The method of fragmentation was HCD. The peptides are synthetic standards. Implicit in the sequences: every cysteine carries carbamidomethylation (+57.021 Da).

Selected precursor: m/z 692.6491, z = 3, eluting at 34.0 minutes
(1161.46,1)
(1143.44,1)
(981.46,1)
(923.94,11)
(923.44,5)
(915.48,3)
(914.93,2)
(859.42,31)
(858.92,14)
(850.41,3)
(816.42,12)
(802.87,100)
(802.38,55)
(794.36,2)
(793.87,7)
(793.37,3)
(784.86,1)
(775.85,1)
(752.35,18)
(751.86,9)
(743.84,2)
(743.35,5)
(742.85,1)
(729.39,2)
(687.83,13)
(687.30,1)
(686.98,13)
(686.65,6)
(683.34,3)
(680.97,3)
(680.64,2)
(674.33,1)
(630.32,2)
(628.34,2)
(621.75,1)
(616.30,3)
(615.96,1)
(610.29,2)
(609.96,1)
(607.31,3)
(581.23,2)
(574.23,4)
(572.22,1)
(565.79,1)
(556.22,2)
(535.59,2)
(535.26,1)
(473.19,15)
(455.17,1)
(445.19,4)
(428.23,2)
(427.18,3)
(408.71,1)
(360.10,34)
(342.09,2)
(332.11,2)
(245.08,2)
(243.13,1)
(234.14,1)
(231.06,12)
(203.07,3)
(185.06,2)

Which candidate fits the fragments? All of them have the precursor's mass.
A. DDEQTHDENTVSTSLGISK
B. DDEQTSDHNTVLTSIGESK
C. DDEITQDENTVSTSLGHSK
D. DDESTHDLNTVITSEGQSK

C, namely DDEITQDENTVSTSLGHSK.

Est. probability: 0.99
Fragment matches:
234.14	y2
428.23	y4
628.34	y6
729.39	y7
816.42	y8
408.71	y8^2+
915.48	y9
565.79	y11^2+
630.32	y12^2+
687.83	y13^2+
751.86	y14^2+
802.38	y15^2+
858.92	y16^2+
923.44	y17^2+
615.96	y17^3+
231.06	b2
360.10	b3
473.19	b4
574.23	b5
1161.46	b10
742.85	y14-18^2+
743.35	y14-17^2+
793.37	y15-18^2+
793.87	y15-17^2+
850.41	y16-17^2+
914.93	y17-17^2+
342.09	b3-18
455.17	b4-18
556.22	b5-18
1143.44	b10-18
203.07	a2
332.11	a3
445.19	a4
686.65	precursor-18^3+
686.98	precursor-17^3+
243.13	internal EI
245.08	internal DE